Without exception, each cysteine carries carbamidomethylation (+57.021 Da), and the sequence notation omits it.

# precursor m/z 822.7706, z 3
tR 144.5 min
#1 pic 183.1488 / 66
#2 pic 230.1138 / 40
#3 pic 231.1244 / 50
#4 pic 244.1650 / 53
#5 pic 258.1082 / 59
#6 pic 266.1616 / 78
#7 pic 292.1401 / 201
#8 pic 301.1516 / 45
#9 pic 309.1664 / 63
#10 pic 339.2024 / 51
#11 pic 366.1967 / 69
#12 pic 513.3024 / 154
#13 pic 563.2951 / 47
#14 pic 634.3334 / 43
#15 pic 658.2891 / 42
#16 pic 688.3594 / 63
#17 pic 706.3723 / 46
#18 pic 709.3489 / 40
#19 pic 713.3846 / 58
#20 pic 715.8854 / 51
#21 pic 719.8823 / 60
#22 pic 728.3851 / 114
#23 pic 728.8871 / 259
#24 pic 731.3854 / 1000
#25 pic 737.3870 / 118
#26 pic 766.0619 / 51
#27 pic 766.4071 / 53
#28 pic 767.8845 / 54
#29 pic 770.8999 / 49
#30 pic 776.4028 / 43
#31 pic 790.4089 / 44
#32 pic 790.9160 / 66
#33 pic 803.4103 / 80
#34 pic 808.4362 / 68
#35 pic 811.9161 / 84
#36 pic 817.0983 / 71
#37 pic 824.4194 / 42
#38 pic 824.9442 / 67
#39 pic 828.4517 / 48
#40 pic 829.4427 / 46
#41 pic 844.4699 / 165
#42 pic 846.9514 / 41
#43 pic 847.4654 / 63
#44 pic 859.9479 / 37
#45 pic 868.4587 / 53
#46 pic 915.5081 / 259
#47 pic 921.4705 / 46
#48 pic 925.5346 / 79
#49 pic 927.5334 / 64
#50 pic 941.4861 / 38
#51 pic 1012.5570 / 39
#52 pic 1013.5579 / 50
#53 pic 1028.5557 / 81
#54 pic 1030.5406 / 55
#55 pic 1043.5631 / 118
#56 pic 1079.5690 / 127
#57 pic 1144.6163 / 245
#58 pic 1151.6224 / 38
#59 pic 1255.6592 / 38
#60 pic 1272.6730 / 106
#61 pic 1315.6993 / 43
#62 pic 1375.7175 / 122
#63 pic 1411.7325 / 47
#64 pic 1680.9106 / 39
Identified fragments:
- y5, 563.2951
- y6 +A, 634.3334
- y7 +P, 731.3854
- y7^2, 366.1967
- y8 +I, 844.4699
- y9 +A, 915.5081
- y10 +Q, 1043.5631
- y11 +T, 1144.6163
- y12 +Q, 1272.6730
- y16, 1680.9106
- y20^2, 1079.5690
- b2 +(carb)-KH, 309.1664
- b5 +GYE, 658.2891
- b13^2, 776.4028
- b14^2 +A, 811.9161
- b15^2 +I, 868.4587
- b2-NH3, 292.1401
- b13-NH3^2, 767.8845
- b14-NH3^2, 803.4103
- b15-NH3^2, 859.9479
- prec-NH3^3, 817.0983
- int. QT, 230.1138
- int. TQA, 301.1516
- int. PIQ, 339.2024
Candidate sequences: {"(carb)-KHGYEKPTPIQTQAIPAIMSGR": "99%"}
Modified residues: carbamylation on the N-terminus
Formula: C108H176N32O32S
Theoretical neutral mass: 2465.2849 Da
Precursor mass error: +2.0 ppm
Protein: Probable ATP-dependent RNA helicase DDX46 (DDX46, Q7L014)
Position in protein: 389-410
Organism: Homo sapiens
Measured neutral mass: 2465.290 Da

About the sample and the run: Sample organism: Homo sapiens. Sample conditions: strain: LoVo. Digestion enzyme: trypsin. Fragmentation was carried out by HCD.